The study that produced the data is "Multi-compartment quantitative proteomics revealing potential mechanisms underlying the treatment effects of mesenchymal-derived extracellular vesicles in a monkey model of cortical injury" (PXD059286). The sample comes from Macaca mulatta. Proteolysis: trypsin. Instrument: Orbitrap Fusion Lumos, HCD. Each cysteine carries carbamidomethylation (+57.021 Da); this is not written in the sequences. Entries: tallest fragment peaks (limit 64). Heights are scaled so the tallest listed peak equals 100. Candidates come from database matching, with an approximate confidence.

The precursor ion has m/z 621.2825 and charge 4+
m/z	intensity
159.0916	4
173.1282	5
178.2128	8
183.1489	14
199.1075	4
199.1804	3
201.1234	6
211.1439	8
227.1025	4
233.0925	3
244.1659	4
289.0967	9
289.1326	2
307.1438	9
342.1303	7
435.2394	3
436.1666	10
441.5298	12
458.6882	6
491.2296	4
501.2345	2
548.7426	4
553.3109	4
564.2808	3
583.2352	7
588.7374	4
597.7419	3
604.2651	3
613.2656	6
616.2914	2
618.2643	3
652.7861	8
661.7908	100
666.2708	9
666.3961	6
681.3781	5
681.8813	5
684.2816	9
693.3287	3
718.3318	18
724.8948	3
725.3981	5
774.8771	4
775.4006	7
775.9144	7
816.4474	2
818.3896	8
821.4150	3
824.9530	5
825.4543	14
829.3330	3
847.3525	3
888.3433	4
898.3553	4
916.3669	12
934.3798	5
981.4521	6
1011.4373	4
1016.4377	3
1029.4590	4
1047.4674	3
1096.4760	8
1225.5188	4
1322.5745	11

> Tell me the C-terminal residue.
Lysine [K].

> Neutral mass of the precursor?
Taking the proton mass 1.00728 off the m/z and then multiplying by 4 gives 2481.101 Da.

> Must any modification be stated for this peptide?
None.

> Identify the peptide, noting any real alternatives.
CQFFTYSLLPEDCKEEKCK
Assignment confidence: very high

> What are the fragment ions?
307.1438 = y2 | 435.2394 = y3 | 564.2808 = y4 | 693.3287 = y5 | 821.4150 = y6 | 981.4521 = y7 | 491.2296 = y7^2 | 1096.4760 = y8 | 548.7426 = y8^2 | 1225.5188 = y9 | 613.2656 = y9^2 | 1322.5745 = y10 | 661.7908 = y10^2 | 441.5298 = y10^3 | 718.3318 = y11^2 | 774.8771 = y12^2 | 818.3896 = y13^2 | 289.0967 = b2 | 436.1666 = b3 | 583.2352 = b4 | 684.2816 = b5 | 847.3525 = b6 | 934.3798 = b7 | 1047.4674 = b8 | 289.1326 = y2-18 | 604.2651 = y9-18^2 | 652.7861 = y10-18^2 | 666.2708 = b5-18 | 829.3330 = b6-18 | 916.3669 = b7-18 | 1029.4590 = b8-18 | 173.1282 = int SL-28 | 183.1489 = int LP-28 | 199.1075 = int PE-28 | 201.1234 = int SL | 211.1439 = int LP | 227.1025 = int PE | 342.1303 = int PED